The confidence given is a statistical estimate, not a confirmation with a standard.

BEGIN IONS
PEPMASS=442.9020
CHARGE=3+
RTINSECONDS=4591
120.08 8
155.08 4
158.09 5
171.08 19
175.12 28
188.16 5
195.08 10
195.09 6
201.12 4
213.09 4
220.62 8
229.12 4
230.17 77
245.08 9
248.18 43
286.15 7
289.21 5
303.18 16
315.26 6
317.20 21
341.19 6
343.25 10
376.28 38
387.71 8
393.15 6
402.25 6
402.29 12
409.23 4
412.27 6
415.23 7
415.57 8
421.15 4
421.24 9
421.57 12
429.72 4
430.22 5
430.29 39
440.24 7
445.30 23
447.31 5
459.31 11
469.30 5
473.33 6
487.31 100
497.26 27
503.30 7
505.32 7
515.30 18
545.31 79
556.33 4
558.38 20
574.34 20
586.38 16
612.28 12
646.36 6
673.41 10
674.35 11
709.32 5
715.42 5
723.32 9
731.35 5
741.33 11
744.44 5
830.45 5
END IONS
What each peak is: y1 = 175.12; y2 = 303.18; y3 = 440.24; y3++ = 220.62; y4 = 497.26; y5 = 612.28; y6 = 741.33; b1 = 343.25; b2 = 430.29; b3 = 487.31; b4 = 586.38; b5 = 715.42; b6 = 830.45; y1-NH3 = 158.09; y2-NH3 = 286.15; y6-H2O = 723.32; b2-H2O = 412.27; b3-H2O = 469.30; a1 = 315.26; a2 = 402.29; a3 = 459.31; a4 = 558.38; tag ion = 230.17
Peptide: (+229.16)-LSGVEDGHQR (99%)
PTMs: a TMT 6/10/11-plex tag on the N-terminus | Error: -3.7 ppm | Intensity explained: 49% | Neutral mass: 1325.684 Da | Residues the ladder does not order: none

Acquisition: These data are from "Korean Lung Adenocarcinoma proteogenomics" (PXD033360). The sample under study is from Homo sapiens. Sample conditions: material: lung tissue; clinical group: never-smoker lung adenocarcinoma without EGFR or ALK alteration; extract: tryptic peptides, high-pH reversed-phase fraction, global proteome; fraction: 4. The sample was digested using trypsin. The mass spectrometer used was Q Exactive, with HCD as the fragmentation method.